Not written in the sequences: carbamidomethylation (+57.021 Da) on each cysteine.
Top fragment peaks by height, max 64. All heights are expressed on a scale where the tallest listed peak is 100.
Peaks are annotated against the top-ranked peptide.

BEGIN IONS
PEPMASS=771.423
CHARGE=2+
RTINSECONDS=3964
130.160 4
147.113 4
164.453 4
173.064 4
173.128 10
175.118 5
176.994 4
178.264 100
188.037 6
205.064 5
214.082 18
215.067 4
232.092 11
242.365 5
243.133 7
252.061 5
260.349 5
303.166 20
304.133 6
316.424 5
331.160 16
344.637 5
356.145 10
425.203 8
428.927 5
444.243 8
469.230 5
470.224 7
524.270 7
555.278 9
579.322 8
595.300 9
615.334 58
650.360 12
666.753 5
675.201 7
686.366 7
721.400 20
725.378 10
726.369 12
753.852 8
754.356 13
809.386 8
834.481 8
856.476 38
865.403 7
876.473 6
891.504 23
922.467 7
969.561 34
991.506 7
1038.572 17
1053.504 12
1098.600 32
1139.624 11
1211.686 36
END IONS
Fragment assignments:
y1	147.113
b3-H2O	214.082
b3	232.092
int LE	243.133
a4	303.166
b4	331.160
int PEE	356.145
b5	444.243
int PEEI	469.230
b6-H2O	555.278
y5	615.334
b7	686.366
y6-H2O	725.378
y6-NH3	726.369
y7	856.476
y8	969.561
y9	1098.600
y10	1211.686
Proposed peptide: SSGVLEILQPEEIK, probability 99%
Formula: C68H116N16O24
Theoretical neutral mass: 1540.8348 Da
Share of listed intensity explained: 46%
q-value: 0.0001
Source protein: DH domain-containing protein (A0A8I5NV02)
Location: 167-180
Neutral mass: 1540.831 Da

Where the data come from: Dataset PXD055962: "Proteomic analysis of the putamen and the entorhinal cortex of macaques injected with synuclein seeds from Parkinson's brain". Sample details: organism: Papio (baboon). For digestion, trypsin was used. How were the spectra acquired? On Orbitrap Fusion Lumos, using HCD.